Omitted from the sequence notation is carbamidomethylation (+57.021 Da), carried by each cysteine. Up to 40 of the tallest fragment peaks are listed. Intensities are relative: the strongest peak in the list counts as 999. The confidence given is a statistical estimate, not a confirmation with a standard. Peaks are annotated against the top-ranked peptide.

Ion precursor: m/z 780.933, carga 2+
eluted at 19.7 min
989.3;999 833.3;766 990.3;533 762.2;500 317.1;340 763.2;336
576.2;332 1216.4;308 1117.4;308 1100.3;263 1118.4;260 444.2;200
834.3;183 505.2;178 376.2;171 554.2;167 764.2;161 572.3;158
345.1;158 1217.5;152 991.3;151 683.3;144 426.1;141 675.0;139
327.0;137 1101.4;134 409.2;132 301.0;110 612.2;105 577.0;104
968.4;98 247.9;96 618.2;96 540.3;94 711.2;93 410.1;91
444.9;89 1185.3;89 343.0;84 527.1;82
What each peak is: y2 (247.9) | a4 (317.1) | b4-H2O (327.0) | b4 (345.1) | y3 (376.2) | b5-H2O (426.1) | b5 (444.2) | y4 (505.2) | b6-H2O (554.2) | b6 (572.3) | y5 (576.2) | y5 M+1 (577.0) | b7-NH3 (612.2) | y6 (675.0) | b8-NH3 (711.2) | y7 (762.2) | y8 (833.3) | y8 M+1 (834.3) | b11-NH3 (968.4) | y10 (989.3) | y10 M+1 (990.3) | y11 (1117.4) | y11 M+1 (1118.4) | b13 (1185.3) | y12 (1216.4) | y12 M+1 (1217.5)
Putative peptide: TSGVVQGVASVAEKTK
Conf.: 0.99
Mods: none; Calculated mass: 1559.8519 Da; Intensity explained: 77%; Bonds covered: 10 of 15; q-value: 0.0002; Protein match: Beta-synuclein (Sncb, Q91ZZ3); Position in protein: 44-59; Species: Mus musculus; Precursor neutral mass: 1559.851 Da

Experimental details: The sample comes from Mus musculus. Proteins were subjected to digestion with trypsin. Data were collected on LTQ Orbitrap Velos. Fragment tolerance: 0.5 m/z.